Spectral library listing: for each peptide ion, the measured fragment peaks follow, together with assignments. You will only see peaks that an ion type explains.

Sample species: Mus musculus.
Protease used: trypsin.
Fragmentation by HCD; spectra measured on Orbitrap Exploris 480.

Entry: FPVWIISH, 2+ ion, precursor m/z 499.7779
mz 110.071 intensity 0.30 "immonium H";
mz 120.081 intensity 0.88 "immonium F";
mz 156.077 intensity 0.60 "y(1)";
mz 159.093 intensity 0.17 "immonium W";
mz 169.134 intensity 0.67 "int PV-CO";
mz 197.129 intensity 0.43 "int PV";
mz 201.123 intensity 0.09 "int IS";
mz 217.134 intensity 0.43 "a(2)";
mz 225.099 intensity 0.14 "y(2)-H2O";
mz 243.109 intensity 0.63 "y(2)";
mz 245.129 intensity 0.46 "b(2)";
mz 272.176 intensity 0.14 "int WI-CO";
mz 286.156 intensity 0.16 "int VW";
mz 300.172 intensity 0.17 "int WI";
mz 319.174 intensity 0.10 "y(5)-H2O++";
mz 344.197 intensity 0.09 "b(3)";
mz 356.193 intensity 0.37 "y(3)";
mz 383.207 intensity 0.19 "int PVW";
mz 399.240 intensity 0.13 "int VWI";
mz 426.243 intensity 0.76 "y(7)++";
mz 469.279 intensity 0.31 "y(4)";
mz 496.290 intensity 0.14 "int PVWI";
mz 530.279 intensity 0.07 "b(4)";
mz 655.358 intensity 1.00 "y(5)";
mz 754.429 intensity 0.54 "y(6)";
mz 851.478 intensity 0.11 "y(7)"
Match confidence: 0.99

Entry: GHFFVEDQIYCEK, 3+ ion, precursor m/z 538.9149
mz 110.072 intensity 0.20 "immonium H";
mz 120.081 intensity 0.38 "immonium F";
mz 129.102 intensity 0.49 "y(1)-H2O";
mz 130.086 intensity 0.19 "y(1)-NH3";
mz 136.076 intensity 0.41 "immonium Y";
mz 147.113 intensity 0.44 "y(1)";
mz 195.088 intensity 0.32 "b(2)";
mz 244.093 intensity 0.23 "int DQ";
mz 258.145 intensity 0.17 "y(2)-H2O";
mz 267.080 intensity 0.14 "int YC";
mz 276.157 intensity 0.19 "y(2)";
mz 342.156 intensity 0.54 "b(3)";
mz 379.165 intensity 0.32 "y(3)";
mz 489.223 intensity 0.54 "b(4)";
mz 542.227 intensity 1.00 "y(4)";
mz 560.299 intensity 0.14 "a(5)";
mz 588.294 intensity 0.57 "b(5)";
mz 655.313 intensity 0.49 "y(5)";
mz 717.335 intensity 0.28 "b(6)";
mz 766.339 intensity 0.23 "y(6)-NH3";
mz 832.358 intensity 0.21 "b(7)";
mz 898.401 intensity 0.14 "y(7)";
mz 960.420 intensity 0.22 "b(8)"
Match confidence: 0.99